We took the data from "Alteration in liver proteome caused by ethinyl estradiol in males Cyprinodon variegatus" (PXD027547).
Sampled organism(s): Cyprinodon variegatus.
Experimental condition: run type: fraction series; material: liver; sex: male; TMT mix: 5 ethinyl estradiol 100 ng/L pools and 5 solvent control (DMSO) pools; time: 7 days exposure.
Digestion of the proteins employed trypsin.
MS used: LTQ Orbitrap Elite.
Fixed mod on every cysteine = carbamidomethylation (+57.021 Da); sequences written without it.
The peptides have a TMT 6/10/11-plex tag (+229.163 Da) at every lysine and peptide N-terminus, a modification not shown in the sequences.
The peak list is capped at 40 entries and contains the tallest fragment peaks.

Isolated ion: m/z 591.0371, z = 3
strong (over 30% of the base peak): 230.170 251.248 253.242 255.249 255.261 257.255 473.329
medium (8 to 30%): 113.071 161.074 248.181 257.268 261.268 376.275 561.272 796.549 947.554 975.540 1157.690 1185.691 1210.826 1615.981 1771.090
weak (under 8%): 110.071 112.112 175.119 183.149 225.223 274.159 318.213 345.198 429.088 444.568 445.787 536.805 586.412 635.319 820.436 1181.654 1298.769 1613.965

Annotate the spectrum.
376.275 (y1) | 473.329 (y2) | 586.412 (y3) | 796.549 (y5) | 1210.826 (y7) | 345.198 (b1) | 561.272 (b3) | 536.805 (b6++) | 1185.691 (b7) | 1298.769 (b8) | 1157.690 (a7) | 1771.090 (parent) | 230.170 (cleaved tag)

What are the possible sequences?
1. DTDGKPLLPK 99%

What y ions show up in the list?
y1, y2, y3, y5 and y7.

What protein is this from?
6-phosphogluconate dehydrogenase, decarboxylating (A0A3Q2FZD7), residues 244 to 253.

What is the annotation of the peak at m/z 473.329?
The ion observed at m/z 473.329 is y2. It represents the last 2 residues (PK), charge 1+.